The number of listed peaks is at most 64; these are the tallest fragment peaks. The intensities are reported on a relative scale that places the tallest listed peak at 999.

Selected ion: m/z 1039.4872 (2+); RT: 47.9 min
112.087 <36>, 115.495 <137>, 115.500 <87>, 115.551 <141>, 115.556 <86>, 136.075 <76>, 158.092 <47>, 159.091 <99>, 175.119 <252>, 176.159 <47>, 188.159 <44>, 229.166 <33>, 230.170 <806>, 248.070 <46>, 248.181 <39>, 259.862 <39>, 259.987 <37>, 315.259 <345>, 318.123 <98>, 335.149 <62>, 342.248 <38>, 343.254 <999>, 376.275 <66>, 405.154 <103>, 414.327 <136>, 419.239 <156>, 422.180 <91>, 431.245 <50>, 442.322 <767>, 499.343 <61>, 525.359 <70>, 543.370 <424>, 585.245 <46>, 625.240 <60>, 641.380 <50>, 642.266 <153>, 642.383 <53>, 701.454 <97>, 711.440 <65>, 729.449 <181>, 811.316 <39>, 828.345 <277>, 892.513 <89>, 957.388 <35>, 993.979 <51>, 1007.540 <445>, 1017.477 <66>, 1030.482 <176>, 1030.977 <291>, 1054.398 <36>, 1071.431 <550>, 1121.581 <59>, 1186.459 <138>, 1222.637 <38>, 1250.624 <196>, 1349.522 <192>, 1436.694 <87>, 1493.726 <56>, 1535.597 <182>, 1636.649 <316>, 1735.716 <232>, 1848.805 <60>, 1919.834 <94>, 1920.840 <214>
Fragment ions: y1 +R (175.12), y2 +C(+57.02) (335.15), y3 +S (422.18), y4 +Y (585.25), y5 +G (642.27), y6 +W (828.35), y7 +E (957.39), y8 +N (1071.43), y9 +D (1186.46), y10 +Y (1349.52), y11 +W (1535.60), y12 +T (1636.65), y13 +V (1735.72), b1 +(+229.16)-L (343.25), b2 +V (442.32), b3 +T (543.37), b4 +W (729.45), b5 +Y (892.51), b6 +D (1007.54), b7 +N (1121.58), b8 +E (1250.62), b9 +W (1436.69), b10 +G (1493.73), y1-NH3 (158.09), y2-NH3 (318.12), y3-NH3 (405.15), y5-NH3 (625.24), y6-NH3 (811.32), y8-NH3 (1054.40), b3-H2O (525.36), b4-H2O (711.44), a1 (315.26), a2 (414.33), a4 (701.45), a8 (1222.64), parent-H2O++ (1030.48), parent-NH3++ (1030.98), int SC(+57.02) (248.07), immonium R-NH3 (112.09), immonium Y (136.08), immonium W (159.09), intact tag (230.17)
Top candidate: (+229.16)-LVTWYDNEWGYSC(+57.02)R (0.99)
Mods: a TMT 6/10/11-plex tag on the N-terminus and carbamidomethylation on C13
Molecular formula: C92[13C]4H133N22[15N]O27S
Precursor error: +1.5 ppm
Backbone bonds with an ion: 13 of 13
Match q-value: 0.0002
Protein's organism: Oceanidesulfovibrio marinus
Neutral mass: 2076.960 Da
Order not fixed by the main ion series: none

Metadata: This sample is of Oceanidesulfovibrio marinus origin. The sample: run type: fraction series; strain: CS1; material: cells. Proteolysis was carried out with trypsin. Run on Q Exactive Plus, fragmented with HCD.